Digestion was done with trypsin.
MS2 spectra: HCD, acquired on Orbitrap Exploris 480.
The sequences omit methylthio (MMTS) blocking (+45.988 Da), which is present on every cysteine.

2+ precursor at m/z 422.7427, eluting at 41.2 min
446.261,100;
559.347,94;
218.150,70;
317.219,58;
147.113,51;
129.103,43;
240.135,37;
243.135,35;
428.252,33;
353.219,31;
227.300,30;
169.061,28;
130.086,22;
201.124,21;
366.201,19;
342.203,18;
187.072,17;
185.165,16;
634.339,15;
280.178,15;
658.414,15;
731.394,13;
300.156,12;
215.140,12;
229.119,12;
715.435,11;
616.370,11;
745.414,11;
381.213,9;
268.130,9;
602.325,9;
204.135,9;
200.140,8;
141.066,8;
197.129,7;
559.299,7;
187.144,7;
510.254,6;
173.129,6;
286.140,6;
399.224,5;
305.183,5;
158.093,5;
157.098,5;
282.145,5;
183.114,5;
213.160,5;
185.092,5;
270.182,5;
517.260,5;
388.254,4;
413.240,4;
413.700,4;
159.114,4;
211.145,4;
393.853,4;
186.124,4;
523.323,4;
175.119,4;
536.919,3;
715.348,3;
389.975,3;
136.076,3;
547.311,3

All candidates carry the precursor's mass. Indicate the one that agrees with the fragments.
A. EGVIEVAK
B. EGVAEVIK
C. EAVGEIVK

Chosen: A (EGVIEVAK). b and y ion matches: 11 for A, 7 for B and 3 for C.

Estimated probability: 0.99
Ion assignments: 129.103 y1-H2O, 130.086 y1-NH3, 147.113 y1, 157.098 internal GV, 169.061 b2-H2O, 185.165 internal VI-CO, 187.072 b2, 200.140 y2-H2O, 201.124 y2-NH3, 213.160 internal VI, 215.140 internal IE-CO, 218.150 y2, 229.119 internal EV, 243.135 internal IE, 268.130 b3-H2O, 270.182 internal GVI, 280.178 y5^2, 282.145 internal EVA-H2O, 286.140 b3, 300.156 internal EVA, 317.219 y3, 342.203 internal VIE, 381.213 b4-H2O, 399.224 b4, 413.240 internal IEVA, 428.252 y4-H2O, 446.261 y4, 510.254 b5-H2O, 559.347 y5, 658.414 y6, 715.435 y7